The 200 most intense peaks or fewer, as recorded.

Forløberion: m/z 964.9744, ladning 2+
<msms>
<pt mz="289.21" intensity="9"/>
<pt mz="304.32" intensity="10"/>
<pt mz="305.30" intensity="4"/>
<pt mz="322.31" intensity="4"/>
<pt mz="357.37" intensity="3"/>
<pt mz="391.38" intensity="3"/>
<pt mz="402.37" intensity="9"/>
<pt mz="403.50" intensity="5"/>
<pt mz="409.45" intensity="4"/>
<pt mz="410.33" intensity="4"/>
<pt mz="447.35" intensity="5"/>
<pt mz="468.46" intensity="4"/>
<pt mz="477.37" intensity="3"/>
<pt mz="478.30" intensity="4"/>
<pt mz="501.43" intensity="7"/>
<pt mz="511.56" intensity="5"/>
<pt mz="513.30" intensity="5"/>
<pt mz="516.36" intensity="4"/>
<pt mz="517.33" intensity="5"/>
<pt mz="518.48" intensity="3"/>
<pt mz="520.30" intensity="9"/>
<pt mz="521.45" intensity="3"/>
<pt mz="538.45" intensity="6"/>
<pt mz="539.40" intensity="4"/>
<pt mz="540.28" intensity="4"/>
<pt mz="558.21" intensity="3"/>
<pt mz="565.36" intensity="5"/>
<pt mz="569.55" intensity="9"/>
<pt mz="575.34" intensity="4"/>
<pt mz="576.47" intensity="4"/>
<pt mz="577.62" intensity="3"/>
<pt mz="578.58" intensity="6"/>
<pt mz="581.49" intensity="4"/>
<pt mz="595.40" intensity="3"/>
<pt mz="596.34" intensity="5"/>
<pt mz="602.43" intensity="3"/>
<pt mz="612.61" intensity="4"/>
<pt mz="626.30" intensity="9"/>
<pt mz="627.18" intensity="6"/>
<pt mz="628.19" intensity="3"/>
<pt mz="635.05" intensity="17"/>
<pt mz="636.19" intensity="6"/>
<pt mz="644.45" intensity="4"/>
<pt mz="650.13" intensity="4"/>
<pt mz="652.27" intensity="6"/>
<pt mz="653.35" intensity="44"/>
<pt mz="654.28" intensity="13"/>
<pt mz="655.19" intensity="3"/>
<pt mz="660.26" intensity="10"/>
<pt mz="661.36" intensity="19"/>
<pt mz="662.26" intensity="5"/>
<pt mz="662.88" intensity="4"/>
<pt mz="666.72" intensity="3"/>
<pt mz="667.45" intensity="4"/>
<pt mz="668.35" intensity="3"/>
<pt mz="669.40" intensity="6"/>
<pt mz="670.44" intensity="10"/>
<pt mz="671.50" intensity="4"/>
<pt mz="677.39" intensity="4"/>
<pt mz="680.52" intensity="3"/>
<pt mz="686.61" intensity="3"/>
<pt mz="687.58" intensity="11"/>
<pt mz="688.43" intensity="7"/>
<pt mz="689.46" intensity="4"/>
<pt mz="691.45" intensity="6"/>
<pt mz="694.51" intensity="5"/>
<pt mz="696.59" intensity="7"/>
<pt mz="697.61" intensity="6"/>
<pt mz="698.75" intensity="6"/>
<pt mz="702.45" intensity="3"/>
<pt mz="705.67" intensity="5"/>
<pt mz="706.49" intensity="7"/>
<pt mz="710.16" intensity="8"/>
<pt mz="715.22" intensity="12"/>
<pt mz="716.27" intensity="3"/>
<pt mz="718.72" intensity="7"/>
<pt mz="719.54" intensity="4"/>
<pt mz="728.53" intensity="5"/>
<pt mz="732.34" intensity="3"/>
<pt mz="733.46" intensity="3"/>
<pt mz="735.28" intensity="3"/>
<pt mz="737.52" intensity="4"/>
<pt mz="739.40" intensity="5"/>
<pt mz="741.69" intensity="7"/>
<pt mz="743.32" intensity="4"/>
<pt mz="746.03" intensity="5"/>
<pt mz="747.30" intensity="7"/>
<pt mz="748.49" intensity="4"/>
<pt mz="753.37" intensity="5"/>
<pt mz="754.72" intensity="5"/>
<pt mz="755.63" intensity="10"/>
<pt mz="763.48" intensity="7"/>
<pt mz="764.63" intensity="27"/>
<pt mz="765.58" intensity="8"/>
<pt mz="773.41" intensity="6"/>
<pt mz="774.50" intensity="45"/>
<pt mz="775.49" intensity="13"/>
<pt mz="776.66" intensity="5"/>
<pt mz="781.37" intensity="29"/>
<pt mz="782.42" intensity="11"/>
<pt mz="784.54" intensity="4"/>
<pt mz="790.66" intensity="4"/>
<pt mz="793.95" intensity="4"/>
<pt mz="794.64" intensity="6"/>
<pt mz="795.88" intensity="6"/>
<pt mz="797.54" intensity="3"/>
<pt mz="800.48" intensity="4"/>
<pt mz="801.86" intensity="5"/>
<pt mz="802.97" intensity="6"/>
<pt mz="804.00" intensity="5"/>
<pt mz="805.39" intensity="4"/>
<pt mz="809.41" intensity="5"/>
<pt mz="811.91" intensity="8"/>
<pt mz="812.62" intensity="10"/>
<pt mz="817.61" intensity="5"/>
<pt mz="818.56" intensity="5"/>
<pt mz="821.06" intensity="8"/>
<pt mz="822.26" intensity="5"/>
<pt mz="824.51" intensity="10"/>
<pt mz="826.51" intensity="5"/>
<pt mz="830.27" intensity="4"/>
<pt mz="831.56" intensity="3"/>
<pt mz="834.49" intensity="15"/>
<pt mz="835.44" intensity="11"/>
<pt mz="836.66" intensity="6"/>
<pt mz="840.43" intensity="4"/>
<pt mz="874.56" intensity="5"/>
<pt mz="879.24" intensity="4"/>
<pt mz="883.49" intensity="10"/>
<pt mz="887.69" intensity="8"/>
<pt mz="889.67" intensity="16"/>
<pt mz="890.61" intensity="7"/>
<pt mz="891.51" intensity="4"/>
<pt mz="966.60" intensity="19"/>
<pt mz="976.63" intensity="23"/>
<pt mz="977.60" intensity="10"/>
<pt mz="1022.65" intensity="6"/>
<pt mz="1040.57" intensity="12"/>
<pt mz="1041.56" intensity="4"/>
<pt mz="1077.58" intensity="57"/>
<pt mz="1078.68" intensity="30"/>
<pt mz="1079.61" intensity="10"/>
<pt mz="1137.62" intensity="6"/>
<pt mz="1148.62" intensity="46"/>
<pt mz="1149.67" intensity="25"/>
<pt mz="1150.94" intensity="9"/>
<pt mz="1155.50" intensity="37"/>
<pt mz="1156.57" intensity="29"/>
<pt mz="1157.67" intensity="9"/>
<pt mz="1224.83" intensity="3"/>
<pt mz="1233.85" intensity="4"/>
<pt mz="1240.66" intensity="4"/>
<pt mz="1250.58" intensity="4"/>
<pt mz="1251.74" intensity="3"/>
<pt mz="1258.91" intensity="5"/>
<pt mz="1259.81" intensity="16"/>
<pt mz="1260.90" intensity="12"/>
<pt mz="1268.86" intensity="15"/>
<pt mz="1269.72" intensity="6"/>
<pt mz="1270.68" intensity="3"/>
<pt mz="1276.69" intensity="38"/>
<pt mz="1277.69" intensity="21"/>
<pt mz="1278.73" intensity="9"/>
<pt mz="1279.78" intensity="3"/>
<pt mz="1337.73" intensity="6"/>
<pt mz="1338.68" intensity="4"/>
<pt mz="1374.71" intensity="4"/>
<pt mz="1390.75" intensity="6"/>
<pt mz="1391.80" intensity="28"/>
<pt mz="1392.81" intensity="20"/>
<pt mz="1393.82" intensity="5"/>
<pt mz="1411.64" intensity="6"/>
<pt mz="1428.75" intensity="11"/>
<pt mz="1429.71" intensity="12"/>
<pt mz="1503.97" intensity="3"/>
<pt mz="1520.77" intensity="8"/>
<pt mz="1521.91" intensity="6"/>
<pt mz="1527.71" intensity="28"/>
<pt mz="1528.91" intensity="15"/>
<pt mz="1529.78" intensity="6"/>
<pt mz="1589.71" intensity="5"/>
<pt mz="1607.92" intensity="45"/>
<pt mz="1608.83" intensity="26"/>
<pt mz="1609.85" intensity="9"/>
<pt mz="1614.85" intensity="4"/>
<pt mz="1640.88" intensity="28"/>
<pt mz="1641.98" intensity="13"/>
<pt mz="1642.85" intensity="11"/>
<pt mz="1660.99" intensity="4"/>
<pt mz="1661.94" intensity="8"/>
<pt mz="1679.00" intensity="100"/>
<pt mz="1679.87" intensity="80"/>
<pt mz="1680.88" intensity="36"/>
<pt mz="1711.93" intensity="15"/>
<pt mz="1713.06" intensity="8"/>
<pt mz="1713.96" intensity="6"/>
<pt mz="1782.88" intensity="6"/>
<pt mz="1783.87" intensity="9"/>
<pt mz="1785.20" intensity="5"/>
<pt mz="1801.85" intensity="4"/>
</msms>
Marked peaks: 289.21: y3+, 402.37: y4+, 501.43: y5+, 661.36: y6+, 774.50: y7+, 889.67: y8+, 976.63: y9+, 1077.58: y10+, 1148.62: y11+, 1276.69: y12+, 1391.80: y13+, 1520.77: y14+, 1607.92: y15+, 1679.00: y16+, 322.31: b3+, 653.35: b6+, 781.37: b7+, 1040.57: b10+, 1155.50: b11+, 635.05: b12++, 1428.75: b13+, 1527.71: b14+, 764.63: b14++, 1640.88: b15+, 821.06: b15++, 1711.93: b16+, 1782.88: b17+, 1374.71: y13-NH3+, 687.58: y13-H2O++, 304.32: b3-H2O+, 520.30: b5-H2O+, 834.49: b8-H2O+, 1137.62: b11-H2O+, 1250.58: b12-H2O+, 1411.64: b13-NH3+, 753.37: a7+, 824.51: a8+, 521.45: b5-H2O+ isotope, 654.28: b6+ isotope, 662.26: y6+ isotope, 775.49: y7+ isotope, 782.42: b7+ isotope, 890.61: y8+ isotope, 977.60: y9+ isotope, 1041.56: b10+ isotope, 1078.68: y10+ isotope, 1149.67: y11+ isotope, 1156.57: b11+ isotope, 1251.74: b12-H2O+ isotope, 1277.69: y12+ isotope, 1392.81: y13+ isotope, 1429.71: b13+ isotope, 1521.91: y14+ isotope, 1528.91: b14+ isotope, 1608.83: y15+ isotope, 1641.98: b15+ isotope, 1679.87: y16+ isotope, 1713.06: b16+ isotope
Possible sequences:
1) HIASEDQATSDLC(+57.02)VIAAK [99%]
PTMs: carbamidomethylation on C13
Elemental formula: C80H133N23O30S
Share of listed intensity explained: 58%
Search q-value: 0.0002
Protein match: Beta-ketoacyl-[acyl-carrier-protein] synthase III (fabH, A0A150WE27)
Species: Bdellovibrio bacteriovorus
Measured neutral mass: 1927.934 Da

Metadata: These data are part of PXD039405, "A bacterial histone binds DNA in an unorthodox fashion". Conditions of this sample: organism: Bdellovibrio bacteriovorus; material: cells; extract: sucrose gradient top fraction (soluble cytosolic proteins); method: LTQ Orbitrap Velos, CID, 120 min stepped gradient. Proteolysis was carried out with trypsin. For these spectra the fragmentation method was CID. Fragment masses are of low resolution, good to about 0.5 m/z.